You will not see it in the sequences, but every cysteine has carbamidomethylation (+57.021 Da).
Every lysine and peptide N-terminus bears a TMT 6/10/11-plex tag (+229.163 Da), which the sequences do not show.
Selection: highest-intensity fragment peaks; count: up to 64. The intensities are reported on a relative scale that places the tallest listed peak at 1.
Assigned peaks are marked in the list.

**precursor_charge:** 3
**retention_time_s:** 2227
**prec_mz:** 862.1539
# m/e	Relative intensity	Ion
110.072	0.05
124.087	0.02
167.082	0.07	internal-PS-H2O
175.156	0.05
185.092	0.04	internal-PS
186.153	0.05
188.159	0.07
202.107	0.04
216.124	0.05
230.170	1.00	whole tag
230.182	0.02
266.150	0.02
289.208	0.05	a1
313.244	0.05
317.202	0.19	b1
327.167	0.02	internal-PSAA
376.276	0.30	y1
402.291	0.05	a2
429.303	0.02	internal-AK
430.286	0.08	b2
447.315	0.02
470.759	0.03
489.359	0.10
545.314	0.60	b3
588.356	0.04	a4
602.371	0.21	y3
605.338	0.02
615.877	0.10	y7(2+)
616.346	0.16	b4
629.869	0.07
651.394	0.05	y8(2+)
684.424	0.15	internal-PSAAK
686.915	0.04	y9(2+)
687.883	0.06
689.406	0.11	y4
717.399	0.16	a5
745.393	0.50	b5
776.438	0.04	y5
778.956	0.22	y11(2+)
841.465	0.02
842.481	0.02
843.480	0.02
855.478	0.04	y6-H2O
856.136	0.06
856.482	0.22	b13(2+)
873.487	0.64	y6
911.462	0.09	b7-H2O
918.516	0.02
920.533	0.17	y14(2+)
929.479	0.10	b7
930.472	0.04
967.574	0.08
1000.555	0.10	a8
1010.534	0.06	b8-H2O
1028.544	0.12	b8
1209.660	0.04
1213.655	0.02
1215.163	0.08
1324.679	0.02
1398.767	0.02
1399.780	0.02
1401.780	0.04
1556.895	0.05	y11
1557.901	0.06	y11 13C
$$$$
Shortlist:
1) SLDAEPSVPSAAKPSSPEK (confidence 0.99)
Modified residues: only the fixed ones
Elemental formula: C105[13C]12H193N24[15N]3O37
Calculated mass: 2583.4364 Da
Intensity explained: 83%
Cleavages seen: 15 of 18
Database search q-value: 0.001
Taxon: Mus musculus
Neutral mass: 2583.440 Da

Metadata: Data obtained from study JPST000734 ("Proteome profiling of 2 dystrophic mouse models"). The specimen is from Mus musculus. Sample details: strain: C57BL/6 background; material: tibialis anterior muscle; health: mixed: healthy and Duchenne muscular dystrophy models; multiplexed genotypes: wild type, mdx, mdx52 (3 mice each); fraction: IEF fraction 64. Enzymatic digestion was performed using trypsin. Mass spectrometer: Q Exactive. Fragmentation method: HCD.